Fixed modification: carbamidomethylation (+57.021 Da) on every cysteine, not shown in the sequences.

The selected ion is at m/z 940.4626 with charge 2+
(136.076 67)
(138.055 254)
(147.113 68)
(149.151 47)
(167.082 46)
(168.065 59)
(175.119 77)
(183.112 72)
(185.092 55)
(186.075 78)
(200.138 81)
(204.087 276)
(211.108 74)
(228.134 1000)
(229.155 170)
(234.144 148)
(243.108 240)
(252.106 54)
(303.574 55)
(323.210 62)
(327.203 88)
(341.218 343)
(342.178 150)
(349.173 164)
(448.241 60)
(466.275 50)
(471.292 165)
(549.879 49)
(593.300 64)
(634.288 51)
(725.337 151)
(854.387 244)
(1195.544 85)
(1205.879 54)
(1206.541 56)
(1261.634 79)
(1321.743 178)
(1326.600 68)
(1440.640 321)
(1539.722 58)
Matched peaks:
136.076: imm. Y
147.113: y_1+
200.138: a_2+
211.108: b_2-NH3+
228.134: b_2+
234.144: y_2+
323.210: b_3-H2O+
327.203: NLV internal
341.218: b_3+
342.178: NNI internal
349.173: y_3+
448.241: y_4+
593.300: y_5-H2O+
725.337: y_6+
854.387: y_7+
1195.544: y_10+
1326.600: y_11+
1440.640: y_12+
1539.722: y_13+
Putative peptide: LNLVNMNNIENYVDSK (0.99)
Modifications: none
Bond coverage: 11 of 15
From protein: Fibroleukin (FGL2, Q14314)
Location: 161-176
Neutral mass: 1878.911 Da

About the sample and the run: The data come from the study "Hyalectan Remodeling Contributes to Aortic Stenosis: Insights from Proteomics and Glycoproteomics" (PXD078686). Source species: Homo sapiens. Sample conditions: material: aortic valve leaflet; extract: 4 M guanidine hydrochloride extract (core matrisome), deglycosylated. Digestion protease: trypsin. Note that the data were acquired on Q Exactive HF with HCD fragmentation.